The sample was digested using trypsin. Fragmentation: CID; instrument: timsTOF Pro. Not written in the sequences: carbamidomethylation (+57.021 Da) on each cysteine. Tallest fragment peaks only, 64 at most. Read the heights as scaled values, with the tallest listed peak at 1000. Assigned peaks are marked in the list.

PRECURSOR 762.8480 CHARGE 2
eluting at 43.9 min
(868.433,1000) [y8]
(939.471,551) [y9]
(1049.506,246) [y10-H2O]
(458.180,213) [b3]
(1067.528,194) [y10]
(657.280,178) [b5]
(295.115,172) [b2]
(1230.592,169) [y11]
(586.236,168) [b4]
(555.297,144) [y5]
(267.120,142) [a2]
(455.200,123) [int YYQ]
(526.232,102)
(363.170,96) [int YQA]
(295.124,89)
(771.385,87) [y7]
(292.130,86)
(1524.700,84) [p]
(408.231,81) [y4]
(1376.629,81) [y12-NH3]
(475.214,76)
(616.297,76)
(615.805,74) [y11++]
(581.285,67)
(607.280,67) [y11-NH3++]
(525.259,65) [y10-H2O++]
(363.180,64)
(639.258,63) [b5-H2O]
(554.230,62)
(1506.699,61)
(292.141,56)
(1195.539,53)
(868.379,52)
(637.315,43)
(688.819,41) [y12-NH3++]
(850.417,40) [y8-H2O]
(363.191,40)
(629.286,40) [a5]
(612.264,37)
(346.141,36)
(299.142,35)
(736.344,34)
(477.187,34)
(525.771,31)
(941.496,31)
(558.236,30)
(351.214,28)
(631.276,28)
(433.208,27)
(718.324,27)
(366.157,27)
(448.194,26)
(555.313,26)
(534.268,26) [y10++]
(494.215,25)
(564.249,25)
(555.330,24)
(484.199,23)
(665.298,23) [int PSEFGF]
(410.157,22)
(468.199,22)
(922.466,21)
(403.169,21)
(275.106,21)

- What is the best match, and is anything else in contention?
  MYYQAPSEFGFGK
ID confidence: very high, 99%

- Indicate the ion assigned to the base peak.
  The peak at m/z 868.433 is assigned to y8, which represents the last 8 residues (PSEFGFGK), charge 1+.

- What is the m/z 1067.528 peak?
  The peak at m/z 1067.528 is the ion y10, which here means the last 10 residues (QAPSEFGFGK), charge 1+.